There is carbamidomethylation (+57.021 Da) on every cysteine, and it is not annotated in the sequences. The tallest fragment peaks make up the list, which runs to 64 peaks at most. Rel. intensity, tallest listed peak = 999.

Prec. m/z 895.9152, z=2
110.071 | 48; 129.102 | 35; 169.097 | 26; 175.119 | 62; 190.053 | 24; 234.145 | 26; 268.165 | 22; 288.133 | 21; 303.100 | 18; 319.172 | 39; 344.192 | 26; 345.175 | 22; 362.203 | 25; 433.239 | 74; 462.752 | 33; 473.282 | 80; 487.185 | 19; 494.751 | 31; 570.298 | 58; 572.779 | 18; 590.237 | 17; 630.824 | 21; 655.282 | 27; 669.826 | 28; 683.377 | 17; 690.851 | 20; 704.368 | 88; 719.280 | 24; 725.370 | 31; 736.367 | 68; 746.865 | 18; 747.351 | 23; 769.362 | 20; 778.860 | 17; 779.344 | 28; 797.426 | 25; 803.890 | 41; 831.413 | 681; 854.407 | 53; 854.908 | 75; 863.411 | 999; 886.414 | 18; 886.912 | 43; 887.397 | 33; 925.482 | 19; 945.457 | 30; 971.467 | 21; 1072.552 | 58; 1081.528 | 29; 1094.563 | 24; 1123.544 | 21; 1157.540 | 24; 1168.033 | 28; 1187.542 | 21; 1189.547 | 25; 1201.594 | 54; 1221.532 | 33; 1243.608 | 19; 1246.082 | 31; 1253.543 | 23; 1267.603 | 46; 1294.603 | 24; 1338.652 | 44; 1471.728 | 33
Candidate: FSAM(ox)HEFQNLHAQSK
Certainty: confident
Alternatives: none found
Modified residues: oxidation on M4 | Elemental formula: C78H115N23O24S | Theoretical neutral mass: 1789.8206 Da | Mass error: -2.7 ppm | Share of listed intensity explained: 23% | Bond coverage: 11 of 14 | Source protein: Glycogen [starch] synthase, muscle (GYS1, P13807) | Protein's organism: Homo sapiens | Stretches of unproven order: F1-S2, A3-M4, S14-K15
Fragment annotation: 110.071 -> Imm-H, 129.102 -> y1-H2O, 234.145 -> y2, 288.133 -> b3-H2O, 344.192 -> y3-H2O, 345.175 -> y3-NH3, 362.203 -> y3, 433.239 -> y4, 570.298 -> y5, 590.237 -> b5, 655.282 -> b6-CH4SO, 669.826 -> y11++, 683.377 -> y6, 719.280 -> b6, 746.865 -> y13-CH4SO++, 778.860 -> y13++, 779.344 -> b13++, 797.426 -> y7, 886.912 -> parent-H2O++, 887.397 -> parent-NH3++, 925.482 -> y8, 1072.552 -> y9, 1157.540 -> b10-CH4SO, 1201.594 -> y10, 1221.532 -> b10, 1338.652 -> y11

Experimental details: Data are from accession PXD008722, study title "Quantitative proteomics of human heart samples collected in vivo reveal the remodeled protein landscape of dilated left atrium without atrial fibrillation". Sample origin: Homo sapiens. Sample details: material: right atrium biopsy; clinical group: mitral valve regurgitation; fraction: 3. The protein sample was treated with trypsin for digestion. The spectra come from Q Exactive, and fragmentation was by HCD.